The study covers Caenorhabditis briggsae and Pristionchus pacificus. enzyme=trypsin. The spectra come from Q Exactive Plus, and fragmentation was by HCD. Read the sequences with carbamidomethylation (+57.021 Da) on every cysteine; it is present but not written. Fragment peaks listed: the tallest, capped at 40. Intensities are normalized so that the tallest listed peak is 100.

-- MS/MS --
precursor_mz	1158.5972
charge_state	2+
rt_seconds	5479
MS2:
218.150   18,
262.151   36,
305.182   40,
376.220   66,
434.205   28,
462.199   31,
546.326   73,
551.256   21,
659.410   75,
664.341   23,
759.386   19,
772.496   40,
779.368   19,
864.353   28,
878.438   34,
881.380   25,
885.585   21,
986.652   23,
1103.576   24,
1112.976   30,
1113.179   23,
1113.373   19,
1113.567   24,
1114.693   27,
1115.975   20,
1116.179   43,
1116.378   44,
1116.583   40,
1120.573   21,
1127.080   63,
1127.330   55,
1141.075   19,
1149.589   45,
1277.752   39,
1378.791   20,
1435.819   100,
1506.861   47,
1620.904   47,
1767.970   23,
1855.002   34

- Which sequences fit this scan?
  GPSGYSFNAGTYQTLILGIASAK
Probability correct: 99%

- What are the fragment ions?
  218.150 y2 | 305.182 y3 | 376.220 y4 | 434.205 a5 | 462.199 b5 | 546.326 y6 | 659.410 y7 | 772.496 y8 | 864.353 b9-NH3 | 881.380 b9 | 885.585 y9 | 1114.693 y11 | 1149.589 p-H2O++ | 1277.752 y12 | 1378.791 y13 | 1435.819 y14 | 1506.861 y15 | 1620.904 y16 | 1767.970 y17 | 1855.002 y18

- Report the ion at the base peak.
  m/z 1435.819: y14, the last 14 residues (GTYQTLILGIASAK), charge 1+.